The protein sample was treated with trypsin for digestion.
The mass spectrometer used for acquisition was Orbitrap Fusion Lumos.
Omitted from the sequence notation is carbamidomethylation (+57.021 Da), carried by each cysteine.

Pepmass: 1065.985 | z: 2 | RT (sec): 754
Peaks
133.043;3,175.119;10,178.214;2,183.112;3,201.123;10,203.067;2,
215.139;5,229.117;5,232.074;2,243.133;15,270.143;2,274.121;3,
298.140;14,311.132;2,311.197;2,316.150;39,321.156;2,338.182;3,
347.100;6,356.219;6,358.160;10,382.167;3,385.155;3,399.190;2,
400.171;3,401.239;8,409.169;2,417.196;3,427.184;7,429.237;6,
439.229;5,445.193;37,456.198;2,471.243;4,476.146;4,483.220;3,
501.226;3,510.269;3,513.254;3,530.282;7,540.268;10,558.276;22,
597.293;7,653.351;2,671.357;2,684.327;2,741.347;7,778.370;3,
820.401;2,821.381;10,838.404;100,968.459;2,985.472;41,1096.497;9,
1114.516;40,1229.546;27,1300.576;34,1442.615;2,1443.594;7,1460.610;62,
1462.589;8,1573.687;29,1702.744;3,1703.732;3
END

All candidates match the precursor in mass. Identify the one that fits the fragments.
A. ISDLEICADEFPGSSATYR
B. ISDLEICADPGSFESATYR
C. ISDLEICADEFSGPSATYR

A, ISDLEICADEFPGSSATYR. The number of matched b and y ions is 20 for A, 16 for B and 18 for C.

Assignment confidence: very high
Annotation: 838.404 (y8), 1460.610 (y13), 985.472 (y9), 1114.516 (y10), 316.150 (b3), 445.193 (SDLE internal), 1300.576 (y12), 1573.687 (y14), 1229.546 (y11), 558.276 (b5), 243.133 (LE internal), 298.140 (b3-H2O), 821.381 (y8-NH3), 175.119 (y1), 540.268 (b5-H2O), 358.160 (DLE internal), 201.123 (b2), 1096.497 (y10-H2O), 401.239 (a4), 1443.594 (y13-NH3), 597.293 (y5), 741.347 (y7), 530.282 (a5), 356.219 (LEI internal), 429.237 (b4), 347.100 (CAD internal), 229.117 (DL internal), 215.139 (LE-CO internal), 439.229 (y3), 471.243 (DLEI internal), 476.146 (CADE internal), 510.269 (y4), 338.182 (y2), 1702.744 (y15), 183.112 (b2-H2O), 133.043 (imm C(cam)), 501.226 (PGSSAT internal), 274.121 (IC internal), 684.327 (y6), 671.357 (b6), 653.351 (b6-H2O), 1442.615 (y13-H2O), 232.074 (CA internal), 820.401 (y8-H2O), 203.067 (SD internal), 321.156 (y2-NH3)